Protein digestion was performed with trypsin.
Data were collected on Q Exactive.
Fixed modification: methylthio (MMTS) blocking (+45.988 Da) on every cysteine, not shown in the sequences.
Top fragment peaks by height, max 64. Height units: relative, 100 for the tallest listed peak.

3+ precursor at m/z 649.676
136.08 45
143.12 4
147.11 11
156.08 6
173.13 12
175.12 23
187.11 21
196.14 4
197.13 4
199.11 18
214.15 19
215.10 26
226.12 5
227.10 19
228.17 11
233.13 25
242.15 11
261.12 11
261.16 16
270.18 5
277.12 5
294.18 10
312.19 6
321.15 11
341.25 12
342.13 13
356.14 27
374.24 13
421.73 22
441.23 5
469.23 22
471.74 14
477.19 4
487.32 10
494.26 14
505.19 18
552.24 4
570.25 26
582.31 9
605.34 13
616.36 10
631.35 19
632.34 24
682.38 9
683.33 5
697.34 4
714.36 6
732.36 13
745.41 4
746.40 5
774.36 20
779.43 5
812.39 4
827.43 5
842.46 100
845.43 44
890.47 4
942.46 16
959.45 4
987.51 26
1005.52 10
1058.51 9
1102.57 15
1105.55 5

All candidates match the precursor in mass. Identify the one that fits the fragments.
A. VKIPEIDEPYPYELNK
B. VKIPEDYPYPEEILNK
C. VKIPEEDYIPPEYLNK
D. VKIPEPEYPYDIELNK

B

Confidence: 0.99
What each peak is: y1 at 147.11 | y2 at 261.16 | y3 at 374.24 | y4 at 487.32 | y5 at 616.36 | y6 at 745.41 | y7 at 842.46 | y7^2 at 421.73 | y8 at 1005.52 | y9 at 1102.57 | b2 at 228.17 | b3 at 341.25 | b6 at 682.38 | b7 at 845.43 | b9 at 1105.55 | y8-H2O at 987.51 | y8-H2O^2 at 494.26 | b7-H2O at 827.43 | PE-CO internal at 199.11 | PE internal at 227.10 | YP-CO internal at 233.13 | YP internal at 261.12 | PED internal at 342.13 | PEE internal at 356.14 | PEEI internal at 469.23 | PEDY internal at 505.19 | PEEIL internal at 582.31 | imm Y at 136.08